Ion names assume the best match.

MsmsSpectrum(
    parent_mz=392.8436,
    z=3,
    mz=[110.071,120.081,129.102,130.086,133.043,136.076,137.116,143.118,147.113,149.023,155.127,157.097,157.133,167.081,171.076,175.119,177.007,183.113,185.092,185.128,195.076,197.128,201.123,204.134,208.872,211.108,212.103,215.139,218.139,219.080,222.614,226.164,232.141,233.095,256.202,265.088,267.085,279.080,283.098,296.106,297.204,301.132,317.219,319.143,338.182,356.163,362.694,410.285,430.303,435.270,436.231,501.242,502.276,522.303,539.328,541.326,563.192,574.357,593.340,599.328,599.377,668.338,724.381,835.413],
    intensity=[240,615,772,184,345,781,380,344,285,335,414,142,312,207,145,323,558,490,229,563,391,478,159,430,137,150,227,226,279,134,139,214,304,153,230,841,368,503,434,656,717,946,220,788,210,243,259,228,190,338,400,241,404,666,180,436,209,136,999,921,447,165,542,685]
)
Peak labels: 185.128 = y1 +R(+10.01), 435.270 = y3 +HL, 218.139 = y3 2+, 522.303 = y4 +S, 593.340 = y5 +A, 724.381 = y6 +M, 362.694 = y6 2+, 835.413 = y7-H2O, 133.043 = a1, 296.106 = a2, 338.182 = internal SHL, 110.071 = immonium H, 136.076 = immonium Y
Call: C(+57.02)YEMASHLR(+10.01)
Reliability: 0.99
Formula: C42[13C]6H75N11[15N]4O15S2 | Precursor mass error: -0.1 ppm | Share of listed intensity explained: 27% | Source protein: Profilin-1 (PFN1, P07737) | Protein positions: 128-136 | Organism: Homo sapiens | Order not shown by the fragments: C1-E3, H7-L8

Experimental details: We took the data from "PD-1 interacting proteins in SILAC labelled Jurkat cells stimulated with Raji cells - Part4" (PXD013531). Sample from Homo sapiens. The sample: strain: Jurkat T cells with heavy-labelled Raji B cells; material: PD-1-OST affinity-purified complexes from cell lysate; extract: Strep-Tactin affinity purification. Digestion: trypsin. What were the spectra measured on? Orbitrap Fusion Lumos. These are deconvoluted peaks, so an ion of higher charge, the precursor included, can appear at its 1+ m/z.